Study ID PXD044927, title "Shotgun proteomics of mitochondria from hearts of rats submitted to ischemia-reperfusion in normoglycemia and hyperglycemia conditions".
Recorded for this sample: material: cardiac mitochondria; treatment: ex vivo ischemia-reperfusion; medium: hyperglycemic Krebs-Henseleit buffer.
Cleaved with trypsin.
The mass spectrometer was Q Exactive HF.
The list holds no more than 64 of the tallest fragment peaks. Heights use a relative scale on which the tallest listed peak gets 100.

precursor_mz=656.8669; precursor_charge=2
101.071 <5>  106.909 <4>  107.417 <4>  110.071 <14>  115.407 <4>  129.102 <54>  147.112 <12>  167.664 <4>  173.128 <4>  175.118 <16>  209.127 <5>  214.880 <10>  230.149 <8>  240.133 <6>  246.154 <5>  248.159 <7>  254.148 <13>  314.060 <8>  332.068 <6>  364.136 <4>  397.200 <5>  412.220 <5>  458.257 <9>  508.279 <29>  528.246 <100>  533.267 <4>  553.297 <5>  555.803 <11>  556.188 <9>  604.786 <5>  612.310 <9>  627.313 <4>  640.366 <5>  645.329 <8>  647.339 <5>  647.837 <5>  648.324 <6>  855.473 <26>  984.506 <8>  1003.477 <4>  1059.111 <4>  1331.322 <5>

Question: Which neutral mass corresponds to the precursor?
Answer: With 1.00728 as the proton mass, (m/z − 1.00728) × 2 = 1311.719 Da.

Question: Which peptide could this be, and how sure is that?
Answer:
- VTKEPIHPYTK: 99%

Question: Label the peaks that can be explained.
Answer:
110.071	H immonium
129.102	y1-H2O+
147.112	y1+
173.128	a2+
230.149	y2-H2O+
248.159	y2+
458.257	b4+
508.279	y4+
627.313	y5-H2O+
645.329	y5+
855.473	y7+
984.506	y8+

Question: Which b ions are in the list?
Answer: b4.

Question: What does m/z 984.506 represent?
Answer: m/z 984.506 is identified as y8+, representing the last 8 residues (EPIHPYTK), charge 1+.

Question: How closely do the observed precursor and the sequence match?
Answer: Taking 656.8666 as the calculated m/z, the error equals +0.4 ppm.